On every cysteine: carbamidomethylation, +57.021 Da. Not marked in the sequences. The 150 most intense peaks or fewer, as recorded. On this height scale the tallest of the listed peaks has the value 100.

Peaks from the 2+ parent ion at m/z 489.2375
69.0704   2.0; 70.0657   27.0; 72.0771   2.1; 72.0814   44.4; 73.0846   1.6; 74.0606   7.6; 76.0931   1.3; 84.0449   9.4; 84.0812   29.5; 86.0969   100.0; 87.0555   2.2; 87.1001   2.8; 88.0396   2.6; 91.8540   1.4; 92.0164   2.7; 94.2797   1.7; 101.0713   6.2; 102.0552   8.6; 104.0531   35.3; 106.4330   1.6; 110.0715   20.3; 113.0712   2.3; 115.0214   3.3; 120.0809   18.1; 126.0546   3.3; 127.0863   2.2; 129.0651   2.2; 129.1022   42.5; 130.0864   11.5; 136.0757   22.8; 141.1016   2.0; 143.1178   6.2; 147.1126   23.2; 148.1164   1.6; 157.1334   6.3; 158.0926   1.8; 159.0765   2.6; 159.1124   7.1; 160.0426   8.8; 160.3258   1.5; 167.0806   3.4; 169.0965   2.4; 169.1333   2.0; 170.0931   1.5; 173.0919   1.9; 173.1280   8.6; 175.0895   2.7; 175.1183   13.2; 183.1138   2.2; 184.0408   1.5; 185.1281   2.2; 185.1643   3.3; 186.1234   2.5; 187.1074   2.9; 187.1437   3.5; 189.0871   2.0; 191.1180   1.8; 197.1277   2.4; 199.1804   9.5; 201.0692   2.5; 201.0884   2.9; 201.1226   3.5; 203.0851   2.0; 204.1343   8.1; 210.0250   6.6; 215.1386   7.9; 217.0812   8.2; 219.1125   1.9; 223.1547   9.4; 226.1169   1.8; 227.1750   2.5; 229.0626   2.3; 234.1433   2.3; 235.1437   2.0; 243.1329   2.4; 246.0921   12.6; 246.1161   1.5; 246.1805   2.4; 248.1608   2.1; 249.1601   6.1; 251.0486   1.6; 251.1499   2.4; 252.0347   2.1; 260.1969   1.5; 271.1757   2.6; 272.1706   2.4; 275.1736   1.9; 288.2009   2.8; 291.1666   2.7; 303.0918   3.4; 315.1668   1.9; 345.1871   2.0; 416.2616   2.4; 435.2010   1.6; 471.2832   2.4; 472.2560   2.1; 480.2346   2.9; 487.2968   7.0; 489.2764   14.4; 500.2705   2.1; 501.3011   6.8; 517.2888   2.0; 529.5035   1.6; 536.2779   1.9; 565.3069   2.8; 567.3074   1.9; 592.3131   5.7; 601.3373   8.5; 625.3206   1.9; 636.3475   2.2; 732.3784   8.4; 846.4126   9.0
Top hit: MNMNAQIR
Probability: 99%
Elemental formula: C38H68N14O12S2
Calculated monoisotopic mass: 976.4583 Da
Error: +2.2 ppm
Intensity explained: 30%
Cleavages seen: 7 of 7
Order not fixed by the main ion series: none
Assigned peaks:
84.0449 imm(Q-NH3)
86.0969 imm(L/I)
87.0555 imm(N)
87.1001 imm(L/I) isotope
101.0713 imm(Q)
104.0531 imm(M)
158.0926 y(1)-NH3
175.1183 y(1)
229.0626 b(2)-NH3
246.0921 b(2)
271.1757 y(2)-NH3
288.2009 y(2)
416.2616 y(3)
480.2346 p-H2O++
487.2968 y(4)
601.3373 y(5)
732.3784 y(6)
846.4126 y(7)

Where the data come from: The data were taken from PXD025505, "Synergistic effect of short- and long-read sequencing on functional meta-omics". Sample details: organism: human gut metagenome; material: feces; clinical group: healthy; extract: protein fraction from sequential DNA/RNA/protein extraction, in-gel tryptic digest. Enzymatic digestion was performed using trypsin. Acquired on Q Exactive HF.